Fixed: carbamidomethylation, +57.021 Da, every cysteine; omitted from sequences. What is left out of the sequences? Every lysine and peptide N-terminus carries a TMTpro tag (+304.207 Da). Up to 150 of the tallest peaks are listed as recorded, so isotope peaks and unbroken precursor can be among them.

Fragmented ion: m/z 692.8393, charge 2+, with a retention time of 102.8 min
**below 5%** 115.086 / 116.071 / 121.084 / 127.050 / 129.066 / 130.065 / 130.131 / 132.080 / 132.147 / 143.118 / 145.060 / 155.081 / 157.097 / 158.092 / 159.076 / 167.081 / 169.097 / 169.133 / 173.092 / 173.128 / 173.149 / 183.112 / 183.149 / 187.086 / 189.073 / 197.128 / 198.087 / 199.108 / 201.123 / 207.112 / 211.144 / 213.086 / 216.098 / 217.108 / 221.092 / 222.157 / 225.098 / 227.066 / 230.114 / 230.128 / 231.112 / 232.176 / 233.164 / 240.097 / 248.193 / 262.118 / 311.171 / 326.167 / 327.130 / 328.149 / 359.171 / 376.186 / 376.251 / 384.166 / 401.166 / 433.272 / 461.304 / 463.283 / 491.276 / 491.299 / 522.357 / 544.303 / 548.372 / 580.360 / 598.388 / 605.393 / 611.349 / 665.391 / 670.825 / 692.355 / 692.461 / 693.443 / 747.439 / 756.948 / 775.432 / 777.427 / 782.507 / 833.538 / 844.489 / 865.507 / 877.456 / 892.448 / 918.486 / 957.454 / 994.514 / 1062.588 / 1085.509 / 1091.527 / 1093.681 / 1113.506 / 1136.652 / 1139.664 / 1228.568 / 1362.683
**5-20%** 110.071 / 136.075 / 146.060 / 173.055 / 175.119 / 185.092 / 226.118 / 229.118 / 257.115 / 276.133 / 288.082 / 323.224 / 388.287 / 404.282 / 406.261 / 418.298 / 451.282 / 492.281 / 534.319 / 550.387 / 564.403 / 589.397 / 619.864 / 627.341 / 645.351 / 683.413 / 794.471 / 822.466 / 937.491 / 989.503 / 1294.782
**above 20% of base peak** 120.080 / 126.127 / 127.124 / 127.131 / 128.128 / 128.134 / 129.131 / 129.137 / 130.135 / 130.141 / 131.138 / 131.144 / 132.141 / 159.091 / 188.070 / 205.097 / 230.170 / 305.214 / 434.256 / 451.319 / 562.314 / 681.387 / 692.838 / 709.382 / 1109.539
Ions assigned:
ion	m/z
y(1) +W	205.10
y(2) +A	276.13
b(1) +E	434.26
b(2) +Q	562.31
b(3) +F	709.38
b(4) +L	822.47
b(5) +D	937.49
b(6) +G	994.51
b(7) +D	1109.54
y(1)-H2O	187.09
b(2)-H2O	544.30
b(7)-H2O	1091.53
a(1)	406.26
a(2)	534.32
a(3)	681.39
a(4)	794.47
p 2+	692.84
int. DG-CO	145.06
int. DG	173.06
int. LD-CO	201.12
int. LD	229.12
int. DGD	288.08
int. FLD	376.19
int. LDGD	401.17
immonium F	120.08
immonium W	159.09
cleaved tag	305.21
tag reporter	126.13
tag reporter	127.12
tag reporter	127.13
tag reporter	128.13
tag reporter	128.13
tag reporter	129.13
tag reporter	129.14
tag reporter	130.13
tag reporter	130.14
tag reporter	130.14
tag reporter	131.14
tag reporter	131.14
tag reporter	132.14
tag reporter	132.15
immonium F M+1	121.08
Proposed sequence: EQFLDGDAW 0.99
PTMs: only the fixed ones | Formula: C57[13C]7H90N12[15N]2O20 | Calculated mass: 1383.6631 Da | Error: +0.7 ppm | Matched intensity: 72% | Cleavages seen: 8 of 8 | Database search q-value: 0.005 | Protein match: Calreticulin (Calr, P14211) | Position in protein: 25-33 | Organism: Mus musculus | Observed mass: 1383.664 Da

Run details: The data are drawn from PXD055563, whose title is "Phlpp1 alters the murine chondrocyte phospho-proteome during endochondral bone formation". Sample: Mus musculus. The sample: material: chondrocytes; extract: total protein (unenriched); fraction: 03. The digestion used trypsin. Instrument: Orbitrap Fusion Lumos.